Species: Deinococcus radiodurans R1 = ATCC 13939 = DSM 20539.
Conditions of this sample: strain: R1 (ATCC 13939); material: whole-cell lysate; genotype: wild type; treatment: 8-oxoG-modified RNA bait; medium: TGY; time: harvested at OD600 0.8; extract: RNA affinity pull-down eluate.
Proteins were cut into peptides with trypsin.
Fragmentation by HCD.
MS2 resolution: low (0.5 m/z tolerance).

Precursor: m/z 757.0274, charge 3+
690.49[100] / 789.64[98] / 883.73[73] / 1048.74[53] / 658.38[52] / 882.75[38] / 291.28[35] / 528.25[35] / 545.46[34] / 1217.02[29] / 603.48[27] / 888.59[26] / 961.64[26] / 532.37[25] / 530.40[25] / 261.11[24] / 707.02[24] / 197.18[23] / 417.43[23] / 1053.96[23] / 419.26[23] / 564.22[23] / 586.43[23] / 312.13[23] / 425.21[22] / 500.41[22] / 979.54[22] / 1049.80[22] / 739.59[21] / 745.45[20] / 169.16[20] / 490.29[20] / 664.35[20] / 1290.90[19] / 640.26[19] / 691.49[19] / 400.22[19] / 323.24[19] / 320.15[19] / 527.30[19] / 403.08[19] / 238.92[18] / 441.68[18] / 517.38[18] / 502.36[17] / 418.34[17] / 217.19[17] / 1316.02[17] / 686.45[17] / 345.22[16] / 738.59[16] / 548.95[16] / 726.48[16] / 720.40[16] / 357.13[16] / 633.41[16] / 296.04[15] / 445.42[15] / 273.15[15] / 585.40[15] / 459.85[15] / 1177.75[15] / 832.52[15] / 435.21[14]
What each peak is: 291.28 is y3 | 419.26 is y4 | 532.37 is y5 | 603.48 is y6 | 690.49 is y7 | 789.64 is y8 | 888.59 is y9 | 1048.74 is y10 | 1177.75 is y11 | 1290.90 is y12 | 345.22 is b3 | 545.46 is b5 | 658.38 is b6 | 745.45 is b7 | 832.52 is b8 | 979.54 is b9 | 585.40 is y6-H2O | 586.43 is y6-NH3 | 527.30 is b5-H2O | 528.25 is b5-NH3 | 1049.80 is y10 isotope
Leading candidate: QSEEAISSM[Oxidation]LEC[Carbamidomethyl]VVSALQSGK 0.99
Chemical formula: C92H157N25O37S2 | Explained intensity: 44% | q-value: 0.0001 | Protein: DNA-binding protein HU (hup, Q9RZ89) | Residues: 53-73 | Species: Deinococcus radiodurans | Observed mass: 2268.060 Da | Order taken from the database: Q1-E3, E4-A5, S19-K21